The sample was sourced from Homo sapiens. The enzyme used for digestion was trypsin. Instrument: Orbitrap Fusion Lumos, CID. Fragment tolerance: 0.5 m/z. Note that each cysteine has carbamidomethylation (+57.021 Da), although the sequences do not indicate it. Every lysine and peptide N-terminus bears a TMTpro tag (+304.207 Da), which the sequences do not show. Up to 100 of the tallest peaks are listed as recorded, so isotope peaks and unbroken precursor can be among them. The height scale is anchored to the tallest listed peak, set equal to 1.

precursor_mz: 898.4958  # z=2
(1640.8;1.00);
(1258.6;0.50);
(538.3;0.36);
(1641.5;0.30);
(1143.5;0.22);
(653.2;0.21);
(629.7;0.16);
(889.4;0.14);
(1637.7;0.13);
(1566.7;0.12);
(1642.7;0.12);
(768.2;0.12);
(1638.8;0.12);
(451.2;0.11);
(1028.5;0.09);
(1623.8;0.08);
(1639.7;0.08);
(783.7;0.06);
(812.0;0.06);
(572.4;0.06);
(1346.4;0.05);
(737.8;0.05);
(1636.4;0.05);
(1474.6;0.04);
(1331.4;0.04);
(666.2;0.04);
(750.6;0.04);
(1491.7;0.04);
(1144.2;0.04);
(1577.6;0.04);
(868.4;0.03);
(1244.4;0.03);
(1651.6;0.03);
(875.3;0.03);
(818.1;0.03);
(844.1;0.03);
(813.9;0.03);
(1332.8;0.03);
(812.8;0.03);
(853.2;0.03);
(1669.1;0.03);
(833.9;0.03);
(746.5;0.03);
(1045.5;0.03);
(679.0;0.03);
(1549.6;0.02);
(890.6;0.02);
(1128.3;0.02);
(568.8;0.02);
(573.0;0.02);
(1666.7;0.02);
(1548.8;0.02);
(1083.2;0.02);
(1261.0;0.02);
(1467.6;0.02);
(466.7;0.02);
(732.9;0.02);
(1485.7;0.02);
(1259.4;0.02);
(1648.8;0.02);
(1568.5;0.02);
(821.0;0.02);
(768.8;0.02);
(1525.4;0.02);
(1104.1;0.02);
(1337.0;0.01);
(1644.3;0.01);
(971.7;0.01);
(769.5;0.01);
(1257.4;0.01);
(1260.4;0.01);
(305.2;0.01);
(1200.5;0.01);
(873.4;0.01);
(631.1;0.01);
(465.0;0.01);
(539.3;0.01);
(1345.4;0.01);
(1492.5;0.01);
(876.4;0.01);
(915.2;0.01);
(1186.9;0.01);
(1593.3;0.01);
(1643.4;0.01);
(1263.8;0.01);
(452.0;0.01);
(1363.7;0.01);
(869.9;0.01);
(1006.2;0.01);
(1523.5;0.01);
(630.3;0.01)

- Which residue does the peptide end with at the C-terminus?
  That is lysine (K).

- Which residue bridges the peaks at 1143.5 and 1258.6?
  Between the peaks lies a gap of 115.1, matching aspartate (D), for which the residue mass is 115.0.

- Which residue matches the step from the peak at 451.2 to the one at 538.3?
  The gap is 87.1, which matches serine (S), residue mass 87.0.

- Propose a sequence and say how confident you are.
  CMKDDSK
ID confidence: 98%

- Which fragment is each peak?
  1258.6 -> b5+ | 538.3 -> y2+ | 1143.5 -> b4+ | 653.2 -> y3+ | 629.7 -> b5++ | 889.4 -> prec-H2O++ | 768.2 -> y4+ | 451.2 -> y1+ | 1028.5 -> b3+ | 666.2 -> y6++ | 1259.4 -> b5+ iso1 | 539.3 -> y2+ iso1 | 452.0 -> y1+ iso1

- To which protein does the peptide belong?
  Troponin C, slow skeletal and cardiac muscles (TNNC1, P63316), residues 84 to 90.

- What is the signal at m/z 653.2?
  m/z 653.2 represents y3+, namely the last 3 residues (DSK), charge 1+.

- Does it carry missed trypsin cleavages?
  1, on the C-terminal side of K3.